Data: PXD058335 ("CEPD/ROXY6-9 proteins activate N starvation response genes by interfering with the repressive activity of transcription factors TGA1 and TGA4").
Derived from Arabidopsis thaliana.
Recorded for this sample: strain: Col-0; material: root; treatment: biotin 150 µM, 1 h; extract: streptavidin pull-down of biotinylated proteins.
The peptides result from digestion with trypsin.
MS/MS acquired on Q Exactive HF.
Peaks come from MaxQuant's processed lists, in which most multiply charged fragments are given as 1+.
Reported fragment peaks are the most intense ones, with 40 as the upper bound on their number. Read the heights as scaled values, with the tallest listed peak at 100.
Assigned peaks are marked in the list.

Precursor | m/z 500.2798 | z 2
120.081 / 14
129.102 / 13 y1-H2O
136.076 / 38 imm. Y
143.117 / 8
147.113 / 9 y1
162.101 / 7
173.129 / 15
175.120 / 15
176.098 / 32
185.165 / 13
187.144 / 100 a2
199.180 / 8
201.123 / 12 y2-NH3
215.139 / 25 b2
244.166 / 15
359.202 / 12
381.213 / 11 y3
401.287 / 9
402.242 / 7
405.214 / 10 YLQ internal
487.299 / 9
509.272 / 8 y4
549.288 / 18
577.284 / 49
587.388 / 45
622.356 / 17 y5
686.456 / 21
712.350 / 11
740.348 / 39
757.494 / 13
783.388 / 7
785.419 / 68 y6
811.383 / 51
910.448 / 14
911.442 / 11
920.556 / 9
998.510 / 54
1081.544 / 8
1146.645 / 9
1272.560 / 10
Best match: TLYLQYAK - 0.99
Chemical formula: C48H74N10O13 | Calculated mass: 998.5437 Da | Cleavages seen: 5 of 7 | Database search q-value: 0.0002 | Precursor neutral mass: 998.545 Da | Residues whose order the peaks leave open: T1-L2, Y6-A7